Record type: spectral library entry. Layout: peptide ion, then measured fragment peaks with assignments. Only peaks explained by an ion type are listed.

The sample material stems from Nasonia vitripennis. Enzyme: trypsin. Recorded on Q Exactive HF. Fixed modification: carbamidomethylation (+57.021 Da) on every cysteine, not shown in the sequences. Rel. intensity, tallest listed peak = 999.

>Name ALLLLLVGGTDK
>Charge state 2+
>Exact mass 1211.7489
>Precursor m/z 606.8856
"peak_mz","Height","label"
"86.097","999","immonium L/I"
"185.128","396","b2"
"298.211","369","b3"
"199.180","328","int LL-CO"
"802.464","317","y8"
"157.133","297","a2"
"689.380","268","y7"
"477.229","242","y5"
"227.174","223","int LL"
"576.296","215","y6"
"915.549","207","y9"
"129.102","156","y1-H2O"
"411.294","147","b4"
"147.112","132","y1"
"1028.632","132","y10"
"130.086","85","y1-NH3"
"84.081","82","immonium K-NH3"
"340.259","74","int LLL"
"524.379","66","b5"
"262.138","55","y2"
"420.208","46","y4"
"383.302","42","a4"
Est. probability: 90%

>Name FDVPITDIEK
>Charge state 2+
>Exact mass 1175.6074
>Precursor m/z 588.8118
"peak_mz","Height","label"
"815.450","999","y7"
"263.102","741","b2"
"408.228","302","y7++"
"120.081","292","immonium F"
"235.107","210","a2"
"605.314","189","y5"
"427.218","162","int PITD"
"86.097","141","immonium L/I"
"718.396","110","y6"
"914.515","97","y8"
"183.149","87","int PI-CO"
"540.302","76","int PITDI"
"669.346","75","int PITDIE"
"129.102","63","y1-H2O"
"362.169","58","b3"
"147.113","50","y1"
"211.144","50","int PI"
"1029.550","49","y9"
"389.240","46","y3"
"504.261","45","y4"
"457.762","27","y8++"
"276.156","26","y2"
"797.430","24","y7-H2O"
"459.211","24","int TDIE"
"312.191","14","int PIT"
"84.082","13","immonium K-NH3"
"130.086","12","y1-NH3"
"330.166","11","int ITD"
Est. probability: 99%

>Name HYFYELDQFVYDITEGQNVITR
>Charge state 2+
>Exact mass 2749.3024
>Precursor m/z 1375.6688
"peak_mz","Height","label"
"301.129","999","b2"
"1409.710","694","y12 isotope"
"273.134","555","a2"
"430.187","515","b3-H2O"
"1408.707","507","y12"
"1508.776","456","y13 isotope"
"1130.617","436","y10"
"787.443","391","y7"
"968.415","390","b7"
"1017.533","369","y9"
"1343.615","349","b10 isotope"
"740.303","341","b5"
"1507.770","321","y13"
"448.197","319","b3"
"1244.547","312","b9 isotope"
"853.388","241","b6"
"1243.543","227","b9"
"1342.614","225","b10"
"1096.474","221","b8"
"1367.159","218","parent-NH3++"
"1654.844","200","y14"
"611.261","185","b4"
"389.250","159","y3"
"916.485","138","y8"
"276.166","130","y2"
"602.363","109","y5"
"229.118","95","int LD"
"2011.031","94","y17"
"1216.548","91","a9 isotope"
"583.266","85","a4"
"1620.706","85","b12"
"825.392","79","a6"
"311.139","70","int YF"
"1505.682","69","b11"
"1215.546","63","a9"
"1068.483","60","a8"
"2140.073","53","y18"
Est. probability: 90%

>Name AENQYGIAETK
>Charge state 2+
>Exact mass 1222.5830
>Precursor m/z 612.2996
"peak_mz","Height","label"
"618.345","999","y6"
"781.408","943","y7"
"173.092","806","a2"
"201.087","614","b2"
"248.160","607","y2"
"448.240","586","y4"
"129.102","570","y1-H2O"
"86.097","481","immonium L/I"
"243.108","431","int NQ"
"147.113","329","y1"
"1023.510","323","y9"
"136.076","293","immonium Y"
"102.055","207","immonium E"
"315.129","180","b3"
"892.440","180","y8-NH3"
"87.056","178","immonium N"
"377.201","168","y3"
"359.192","160","y3-H2O"
"561.322","150","y5"
"443.187","150","b4"
"130.086","149","y1-NH3"
"909.460","136","y8"
"230.149","107","y2-H2O"
"1006.478","102","y9-NH3"
"101.071","91","immonium Q"
"446.230","87","y8-H2O++"
"891.455","86","y8-H2O"
"606.248","81","b5"
"426.163","41","b4-NH3"
"763.399","39","y7-H2O"
"430.230","38","y4-H2O"
"589.230","34","b5-NH3"
"406.172","34","int NQY"
Est. probability: 99%

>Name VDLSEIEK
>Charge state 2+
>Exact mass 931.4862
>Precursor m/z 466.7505
"peak_mz","Height","label"
"86.097","999","immonium L/I"
"72.081","696","immonium V"
"129.102","344","y1-H2O"
"84.081","169","immonium K-NH3"
"147.112","155","y1"
"215.102","143","b2"
"187.107","143","a2"
"718.397","139","y6"
"173.128","111","int LS-CO"
"605.311","110","y5"
"130.086","96","y1-NH3"
"201.123","89","int LS"
"833.419","75","y7"
"518.283","61","y4"
"276.155","52","y2"
"84.045","50","immonium E-H2O"
"330.165","47","int LSE"
"102.055","43","immonium E"
"258.144","40","y2-H2O"
"183.112","39","int LS-H2O"
"389.237","38","y3"
"88.040","34","immonium D"
Est. probability: 99%

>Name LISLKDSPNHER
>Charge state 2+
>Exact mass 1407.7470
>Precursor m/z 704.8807
"peak_mz","Height","label"
"854.371","999","y7"
"739.348","801","y6"
"175.119","759","y1"
"591.794","748","y10++"
"199.180","666","a2"
"982.466","537","y8"
"1182.583","515","y10"
"314.206","413","b3"
"652.313","406","y5"
"696.365","391","parent-NH3++"
"227.175","339","b2"
"296.196","319","b3-H2O"
"491.735","169","y8++"
"648.332","124","y11++"
"548.279","94","y9++"
"110.071","87","immonium H"
Est. probability: 99%